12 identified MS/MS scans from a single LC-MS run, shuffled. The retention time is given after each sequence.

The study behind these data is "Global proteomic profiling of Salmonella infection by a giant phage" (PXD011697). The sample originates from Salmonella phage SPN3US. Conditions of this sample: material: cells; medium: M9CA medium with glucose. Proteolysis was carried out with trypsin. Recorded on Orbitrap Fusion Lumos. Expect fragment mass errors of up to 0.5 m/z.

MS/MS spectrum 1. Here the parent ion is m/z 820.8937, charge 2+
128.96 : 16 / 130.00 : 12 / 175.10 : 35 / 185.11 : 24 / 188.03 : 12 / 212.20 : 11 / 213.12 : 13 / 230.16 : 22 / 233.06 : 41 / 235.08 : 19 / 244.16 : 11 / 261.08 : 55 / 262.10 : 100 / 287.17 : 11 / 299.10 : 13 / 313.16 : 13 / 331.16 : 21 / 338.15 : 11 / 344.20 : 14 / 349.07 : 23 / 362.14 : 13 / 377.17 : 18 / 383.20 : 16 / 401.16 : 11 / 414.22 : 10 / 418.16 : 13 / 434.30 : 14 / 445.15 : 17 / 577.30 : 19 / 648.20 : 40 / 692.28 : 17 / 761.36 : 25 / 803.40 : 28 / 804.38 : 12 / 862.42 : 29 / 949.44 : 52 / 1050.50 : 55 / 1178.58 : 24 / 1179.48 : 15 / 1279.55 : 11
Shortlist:
  METTQTSTIASIDSR, probability 99%
Labelled peaks:
262.10	y2
261.08	b2
1050.50	y10
949.44	y9
233.06	a2
648.20	y6
175.10	y1
862.42	y8
761.36	y7
1178.58	y11
577.30	y5
377.17	y3
445.15	b4-H2O
692.28	b6
1179.48	y11 13C
344.20	b3-H2O
362.14	b3
1279.55	y12
244.16	y2-H2O
Recorded at 47.7 min

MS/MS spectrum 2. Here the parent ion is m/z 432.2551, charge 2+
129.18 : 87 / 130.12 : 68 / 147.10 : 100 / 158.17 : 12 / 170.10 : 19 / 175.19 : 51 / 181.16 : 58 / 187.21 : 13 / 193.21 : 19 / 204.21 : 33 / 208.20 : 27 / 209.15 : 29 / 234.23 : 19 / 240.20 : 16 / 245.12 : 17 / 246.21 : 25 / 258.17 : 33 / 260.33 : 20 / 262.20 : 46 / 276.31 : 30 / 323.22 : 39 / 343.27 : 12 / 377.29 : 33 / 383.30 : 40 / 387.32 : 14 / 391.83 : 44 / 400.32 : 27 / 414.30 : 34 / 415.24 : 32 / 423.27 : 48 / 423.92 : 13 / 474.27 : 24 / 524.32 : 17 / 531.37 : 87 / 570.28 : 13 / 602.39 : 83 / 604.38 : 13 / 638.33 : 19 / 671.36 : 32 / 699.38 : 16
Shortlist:
  KM(ox)NTLLK, probability 99%
Labelled peaks:
147.10	y1
129.18	y1-H2O
423.27	parent-H2O 2+
258.17	b2-H2O
276.31	b2
246.21	b4 2+
474.27	y4 or b4-NH3
260.33	y2
699.38	b6-H2O
604.38	b5
Recorded at 34.3 min

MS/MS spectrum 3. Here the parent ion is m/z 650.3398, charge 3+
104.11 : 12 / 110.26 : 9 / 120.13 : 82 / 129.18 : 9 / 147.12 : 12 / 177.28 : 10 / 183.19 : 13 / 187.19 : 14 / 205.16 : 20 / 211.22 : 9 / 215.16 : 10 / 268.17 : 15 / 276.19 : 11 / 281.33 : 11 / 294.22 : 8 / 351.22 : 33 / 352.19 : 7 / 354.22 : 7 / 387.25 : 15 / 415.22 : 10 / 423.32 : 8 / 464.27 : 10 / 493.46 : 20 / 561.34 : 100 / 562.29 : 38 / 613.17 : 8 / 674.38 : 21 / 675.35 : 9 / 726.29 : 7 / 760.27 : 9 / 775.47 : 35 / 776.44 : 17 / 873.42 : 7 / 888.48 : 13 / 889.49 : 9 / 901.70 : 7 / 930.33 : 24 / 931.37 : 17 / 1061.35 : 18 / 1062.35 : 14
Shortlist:
  FGAMTHDLGMLTLPIGFK, probability 99%
Labelled peaks:
561.34	y5
120.13	immonium F
562.29	y5 13C
775.47	y7
351.22	y3
930.33	b9
674.38	y6
205.16	b2
1061.35	b10
776.44	y7 13C
931.37	b9 13C
1062.35	b10 13C
888.48	y8
104.11	immonium M
147.12	y1
281.33	y5 2+
276.19	b3 or y2-H2O
464.27	y4
129.18	y1-H2O
760.27	b7
889.49	y8 13C
675.35	y6 13C
294.22	y2
352.19	y3 13C
873.42	b8
901.70	y17 2+
Recorded at 91.1 min

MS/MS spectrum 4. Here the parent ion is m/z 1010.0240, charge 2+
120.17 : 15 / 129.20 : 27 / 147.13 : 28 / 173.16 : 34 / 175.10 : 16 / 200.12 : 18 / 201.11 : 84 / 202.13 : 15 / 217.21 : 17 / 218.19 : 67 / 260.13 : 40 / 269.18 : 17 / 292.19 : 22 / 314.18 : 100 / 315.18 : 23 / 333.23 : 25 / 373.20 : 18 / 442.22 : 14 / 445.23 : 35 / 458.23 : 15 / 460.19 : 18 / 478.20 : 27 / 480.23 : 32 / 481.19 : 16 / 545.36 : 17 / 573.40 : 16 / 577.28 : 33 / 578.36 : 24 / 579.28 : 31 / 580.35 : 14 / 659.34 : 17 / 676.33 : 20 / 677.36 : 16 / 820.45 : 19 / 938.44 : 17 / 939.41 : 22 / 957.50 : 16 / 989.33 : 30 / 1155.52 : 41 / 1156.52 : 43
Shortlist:
  SLIMQYQPTHAAVVFDAK, probability 99%
Labelled peaks:
314.18	b3
201.11	b2
218.19	y2
1155.52	y11
445.23	b4
173.16	a2
480.23	y4
579.28	y5
147.13	y1
333.23	y3
939.41	y9-H2O
820.45	y8
200.12	y2-H2O
545.36	a5
957.50	y9
573.40	b5
120.17	immonium F
580.35	y5 13C
Recorded at 71.8 min

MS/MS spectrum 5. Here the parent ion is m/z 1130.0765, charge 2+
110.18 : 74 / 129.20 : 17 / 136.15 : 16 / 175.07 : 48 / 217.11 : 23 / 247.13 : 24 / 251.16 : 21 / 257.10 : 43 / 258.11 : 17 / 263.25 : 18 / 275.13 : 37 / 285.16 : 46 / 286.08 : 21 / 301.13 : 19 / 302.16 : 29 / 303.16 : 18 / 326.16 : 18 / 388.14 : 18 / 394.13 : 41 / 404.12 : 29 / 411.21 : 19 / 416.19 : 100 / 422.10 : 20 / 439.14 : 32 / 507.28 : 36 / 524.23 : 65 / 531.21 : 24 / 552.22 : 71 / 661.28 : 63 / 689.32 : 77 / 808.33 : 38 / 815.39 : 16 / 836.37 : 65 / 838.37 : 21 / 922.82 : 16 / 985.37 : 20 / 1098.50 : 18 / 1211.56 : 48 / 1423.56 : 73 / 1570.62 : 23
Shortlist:
  LGMLHHFPDLLFSGYDIQR, probability 99%
Labelled peaks:
416.19	y3
689.32	b6
110.18	immonium H
1423.56	y12
552.22	b5
836.37	b7
524.23	a5
661.28	a6
175.07	y1
1211.56	y10
285.16	y2-H2O
808.33	a7
302.16	b3
531.21	y4
1570.62	y13
838.37	y7
985.37	y8
1098.50	y9
922.82	y15 2+ or b16 2+
136.15	immonium Y
Recorded at 86.5 min

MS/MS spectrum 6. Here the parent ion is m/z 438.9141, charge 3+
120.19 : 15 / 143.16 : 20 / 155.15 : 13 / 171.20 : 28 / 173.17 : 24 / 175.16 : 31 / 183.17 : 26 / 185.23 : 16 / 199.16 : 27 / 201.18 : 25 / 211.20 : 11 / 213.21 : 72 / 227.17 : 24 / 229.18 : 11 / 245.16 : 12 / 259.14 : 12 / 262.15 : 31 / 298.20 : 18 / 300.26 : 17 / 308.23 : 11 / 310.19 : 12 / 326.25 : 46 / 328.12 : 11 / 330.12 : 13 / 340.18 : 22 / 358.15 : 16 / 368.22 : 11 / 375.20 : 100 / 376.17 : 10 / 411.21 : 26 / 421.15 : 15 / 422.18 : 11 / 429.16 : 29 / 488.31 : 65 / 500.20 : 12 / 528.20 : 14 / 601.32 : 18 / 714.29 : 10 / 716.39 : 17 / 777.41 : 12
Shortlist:
  VAEEVADLLLSR, probability 99%
Labelled peaks:
375.20	y3
488.31	y4
175.16	y1
262.15	y2
429.16	b4
171.20	b2
411.21	b4-H2O
143.16	a2
601.32	y5
300.26	b6 2+ or b3
716.39	y6
358.15	y3-NH3 or b7 2+
528.20	b5
500.20	a5
714.29	b7
376.17	y3 13C
Recorded at 75.3 min

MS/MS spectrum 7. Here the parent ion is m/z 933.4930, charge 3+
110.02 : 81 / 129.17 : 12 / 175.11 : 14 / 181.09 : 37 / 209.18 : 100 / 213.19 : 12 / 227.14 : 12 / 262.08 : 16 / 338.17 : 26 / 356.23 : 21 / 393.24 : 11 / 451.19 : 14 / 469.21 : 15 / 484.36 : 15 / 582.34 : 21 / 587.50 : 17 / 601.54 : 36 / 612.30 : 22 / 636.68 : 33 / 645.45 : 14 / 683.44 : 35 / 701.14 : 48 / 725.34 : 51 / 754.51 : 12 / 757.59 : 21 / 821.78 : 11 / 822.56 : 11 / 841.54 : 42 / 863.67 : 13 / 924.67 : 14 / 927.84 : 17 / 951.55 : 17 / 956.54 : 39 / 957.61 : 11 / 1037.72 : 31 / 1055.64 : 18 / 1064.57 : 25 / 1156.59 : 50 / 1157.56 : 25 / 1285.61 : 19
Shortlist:
  HAFQQLPELHAQLETVDSAPVQALR, probability 99%
Labelled peaks:
209.18	b2
110.02	immonium H
725.34	b6
1156.59	y11 or b21 2+
701.14	b12 2+
841.54	y8
956.54	y9
181.09	a2
601.54	b10 2+
683.44	y6
636.68	b11 2+
1037.72	y19 2+
338.17	b3-H2O
1064.57	b9
612.30	b5
757.59	b13 2+
582.34	b15 3+
356.23	b3
1285.61	y12
1055.64	y10
927.84	parent-H2O 3+
951.55	b8
469.21	y4-H2O
484.36	b4
924.67	y17 2+
175.11	y1
863.67	b15-H2O 2+
754.51	y7
821.78	b14 2+
957.61	y9 13C
Recorded at 79.2 min

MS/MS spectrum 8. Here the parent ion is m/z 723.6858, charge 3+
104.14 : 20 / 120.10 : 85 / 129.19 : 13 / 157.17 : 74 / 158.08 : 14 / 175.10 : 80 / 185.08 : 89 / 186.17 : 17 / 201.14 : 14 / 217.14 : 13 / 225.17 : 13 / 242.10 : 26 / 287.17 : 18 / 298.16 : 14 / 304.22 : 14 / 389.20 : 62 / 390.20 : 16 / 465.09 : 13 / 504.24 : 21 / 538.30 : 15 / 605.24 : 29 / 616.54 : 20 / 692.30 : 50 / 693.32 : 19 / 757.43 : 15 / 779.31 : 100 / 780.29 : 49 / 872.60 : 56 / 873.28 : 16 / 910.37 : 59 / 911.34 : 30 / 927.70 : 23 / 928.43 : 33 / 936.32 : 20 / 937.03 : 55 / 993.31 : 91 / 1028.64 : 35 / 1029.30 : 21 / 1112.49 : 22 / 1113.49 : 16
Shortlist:
  LALQFRPDNGFMSSTDVDR, probability 99%
Labelled peaks:
779.31	y7
993.31	y17 2+
185.08	b2
120.10	immonium F
175.10	y1
157.17	a2 or y1-H2O
389.20	y3
910.37	y8
872.60	y15 2+
692.30	y6
780.29	y7 13C
1028.64	y18 2+
911.34	y8 13C
605.24	y5
1112.49	b10
504.24	y4
936.32	y16 2+
104.14	immonium M
693.32	y6 13C
287.17	b5 2+
390.20	y3 13C
1113.49	b10 13C
298.16	b3
Recorded at 71.8 min

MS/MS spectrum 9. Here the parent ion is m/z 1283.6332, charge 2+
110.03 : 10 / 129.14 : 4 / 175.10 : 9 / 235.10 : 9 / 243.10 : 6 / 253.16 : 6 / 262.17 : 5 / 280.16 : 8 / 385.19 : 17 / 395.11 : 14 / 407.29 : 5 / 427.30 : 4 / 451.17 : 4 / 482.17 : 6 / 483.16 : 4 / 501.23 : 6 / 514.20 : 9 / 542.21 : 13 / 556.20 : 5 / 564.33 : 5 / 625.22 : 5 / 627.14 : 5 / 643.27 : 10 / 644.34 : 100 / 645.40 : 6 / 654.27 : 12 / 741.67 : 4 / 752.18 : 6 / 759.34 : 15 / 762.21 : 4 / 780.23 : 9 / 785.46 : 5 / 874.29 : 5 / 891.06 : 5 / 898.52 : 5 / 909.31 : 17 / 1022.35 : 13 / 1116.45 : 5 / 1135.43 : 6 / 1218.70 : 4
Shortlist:
  AAHDFTHELLTTLEIDDPAMVAR, probability 99%
Labelled peaks:
644.34	y6
909.31	b8
759.34	y7
395.11	b4
542.21	b5
1022.35	b9
110.03	immonium H
643.27	b6
175.10	y1
514.20	a5
780.23	b7
280.16	b3
752.18	a7
645.40	y6 13C
1135.43	b10
1116.45	y10
262.17	b3-H2O
625.22	b6-H2O
874.29	y8
762.21	b7-H2O
Recorded at 94.1 min

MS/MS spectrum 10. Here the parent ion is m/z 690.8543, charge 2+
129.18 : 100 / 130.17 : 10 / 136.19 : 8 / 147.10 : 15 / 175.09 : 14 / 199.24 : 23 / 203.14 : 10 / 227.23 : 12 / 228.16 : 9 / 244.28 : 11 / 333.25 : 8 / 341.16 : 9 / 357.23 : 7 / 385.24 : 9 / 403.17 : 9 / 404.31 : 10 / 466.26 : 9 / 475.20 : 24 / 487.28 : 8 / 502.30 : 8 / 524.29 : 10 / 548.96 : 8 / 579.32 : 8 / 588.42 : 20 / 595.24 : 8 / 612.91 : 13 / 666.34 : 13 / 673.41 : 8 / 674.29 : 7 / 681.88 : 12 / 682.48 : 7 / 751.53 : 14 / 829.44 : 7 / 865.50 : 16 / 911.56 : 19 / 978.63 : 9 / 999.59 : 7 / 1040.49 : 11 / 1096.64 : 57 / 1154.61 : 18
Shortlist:
  LLNEC(cam)YIAAGTR, probability 99%
Labelled peaks:
475.20	y5
199.24	a2
588.42	y6
911.56	y8
1154.61	y10
751.53	y7
175.09	y1
227.23	b2
681.88	parent-H2O 2+
1040.49	y9
404.31	y4
341.16	b3
136.19	immonium Y
333.25	y3
Recorded at 58.8 min

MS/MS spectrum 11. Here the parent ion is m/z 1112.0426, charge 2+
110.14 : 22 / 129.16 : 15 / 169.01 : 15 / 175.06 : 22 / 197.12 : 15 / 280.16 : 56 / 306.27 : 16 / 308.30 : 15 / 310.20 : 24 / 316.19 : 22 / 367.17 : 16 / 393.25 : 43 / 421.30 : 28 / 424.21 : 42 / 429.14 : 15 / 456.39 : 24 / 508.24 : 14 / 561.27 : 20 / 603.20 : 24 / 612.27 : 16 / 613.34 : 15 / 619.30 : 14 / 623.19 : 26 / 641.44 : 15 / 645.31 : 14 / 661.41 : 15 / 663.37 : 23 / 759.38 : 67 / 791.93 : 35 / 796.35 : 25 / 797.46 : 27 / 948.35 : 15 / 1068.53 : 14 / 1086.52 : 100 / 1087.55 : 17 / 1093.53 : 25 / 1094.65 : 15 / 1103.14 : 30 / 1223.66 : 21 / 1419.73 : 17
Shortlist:
  EPVLSDYPVHPTEPTHGGYK, probability 99%
Labelled peaks:
1086.52	y10
759.38	y7
424.21	y4
791.93	y14 2+
1103.14	parent-H2O 2+
421.30	b4-H2O
623.19	b6-H2O
310.20	y2
110.14	immonium H
1223.66	y11
561.27	y5
1087.55	y10 13C
1419.73	y13
612.27	y11 2+
367.17	y3
308.30	b3-H2O
641.44	b6
129.16	y1-H2O
645.31	y6-NH3
508.24	b5-H2O
1068.53	y10-H2O
Recorded at 53.7 min

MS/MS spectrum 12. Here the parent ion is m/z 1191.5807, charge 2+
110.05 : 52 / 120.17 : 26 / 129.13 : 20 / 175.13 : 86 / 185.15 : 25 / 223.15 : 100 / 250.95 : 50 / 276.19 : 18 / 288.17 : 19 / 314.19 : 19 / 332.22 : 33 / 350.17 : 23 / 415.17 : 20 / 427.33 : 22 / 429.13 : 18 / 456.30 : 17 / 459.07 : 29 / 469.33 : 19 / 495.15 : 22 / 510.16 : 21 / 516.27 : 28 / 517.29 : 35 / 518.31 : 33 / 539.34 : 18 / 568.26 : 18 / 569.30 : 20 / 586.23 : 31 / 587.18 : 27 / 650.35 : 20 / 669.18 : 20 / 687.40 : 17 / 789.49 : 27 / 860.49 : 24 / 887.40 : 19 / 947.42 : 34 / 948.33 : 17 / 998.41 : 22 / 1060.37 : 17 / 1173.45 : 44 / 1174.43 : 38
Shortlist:
  HIVC(cam)AENEQQLLSAWQQATR, probability 90%
Labelled peaks:
223.15	a2
175.13	y1
250.95	b2
1173.45	y10
1174.43	y10 13C
947.42	y8
332.22	b3-H2O
586.23	y5-NH3
789.49	y6
860.49	y7
350.17	b3
510.16	b4
276.19	y2
948.33	y8 13C
1060.37	y9
Recorded at 73.4 min